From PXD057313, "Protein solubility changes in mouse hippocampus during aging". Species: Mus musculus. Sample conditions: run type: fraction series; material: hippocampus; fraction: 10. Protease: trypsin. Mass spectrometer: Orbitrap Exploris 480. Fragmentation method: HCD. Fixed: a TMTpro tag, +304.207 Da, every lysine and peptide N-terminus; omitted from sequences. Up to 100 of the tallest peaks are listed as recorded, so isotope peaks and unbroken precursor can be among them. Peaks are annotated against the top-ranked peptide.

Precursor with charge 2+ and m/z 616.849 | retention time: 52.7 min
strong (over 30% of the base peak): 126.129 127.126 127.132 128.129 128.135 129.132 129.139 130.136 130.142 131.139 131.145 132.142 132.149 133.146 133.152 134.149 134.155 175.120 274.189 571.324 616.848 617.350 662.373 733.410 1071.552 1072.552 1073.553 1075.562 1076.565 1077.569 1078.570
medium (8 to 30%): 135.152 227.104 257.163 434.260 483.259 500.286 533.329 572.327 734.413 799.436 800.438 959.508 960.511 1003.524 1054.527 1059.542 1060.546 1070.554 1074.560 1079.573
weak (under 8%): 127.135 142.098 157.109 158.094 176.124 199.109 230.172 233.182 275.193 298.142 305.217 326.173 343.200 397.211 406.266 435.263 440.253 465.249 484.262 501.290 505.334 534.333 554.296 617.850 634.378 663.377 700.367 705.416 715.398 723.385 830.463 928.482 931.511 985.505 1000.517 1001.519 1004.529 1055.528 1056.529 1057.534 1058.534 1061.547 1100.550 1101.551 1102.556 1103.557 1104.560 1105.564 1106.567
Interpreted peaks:
  175.120 y1 +R
  274.189 y2 +V
  500.286 y4 +PE
  571.324 y5 +A
  700.367 y6 +E
  799.436 y7 +V
  434.260 b1 +E
  533.329 b2 +V
  662.373 b3 +E
  733.410 b4 +A
  830.463 b5 +P
  959.508 b6 +E
  157.109 y1-H2O
  158.094 y1-NH3
  257.163 y2-NH3
  483.259 y4-NH3
  554.296 y5-NH3
  715.398 b4-H2O
  406.266 a1
  505.334 a2
  634.378 a3
  705.416 a4
  931.511 a6
  616.848 parent^2+
  199.109 int(PE-CO)
  227.104 int(PE)
  298.142 int(EAP)
  326.173 int(PEV)
  397.211 int(VEAP)
  305.217 whole tag
  126.129 reporter
  127.126 reporter
  127.132 reporter
  127.135 reporter
  128.129 reporter
  128.135 reporter
  129.132 reporter
  129.139 reporter
  130.136 reporter
  130.142 reporter
  131.139 reporter
  131.145 reporter
  132.142 reporter
  132.149 reporter
  133.146 reporter
  133.152 reporter
  134.149 reporter
  134.155 reporter
  135.152 reporter
  176.124 y1 M+1
  275.193 y2 M+1
  435.263 b1 M+1
  484.262 y4-NH3 M+1
  501.290 y4 M+1
  534.333 b2 M+1
  572.327 y5 M+1
  617.350 parent^2+ M+1
  617.850 parent^2+ M+2
  663.377 b3 M+1
  734.413 b4 M+1
  800.438 y7 M+1
  960.511 b6 M+1
Putative IDs:
* EVEAPEVR 99%
Modifications: only the fixed ones
Molecular formula: C47[13C]7H90N12[15N]2O18
Theoretical neutral mass: 1231.6733 Da
Explained intensity: 71%
Bonds covered: 7 of 7
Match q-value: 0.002
Precursor neutral mass: 1231.683 Da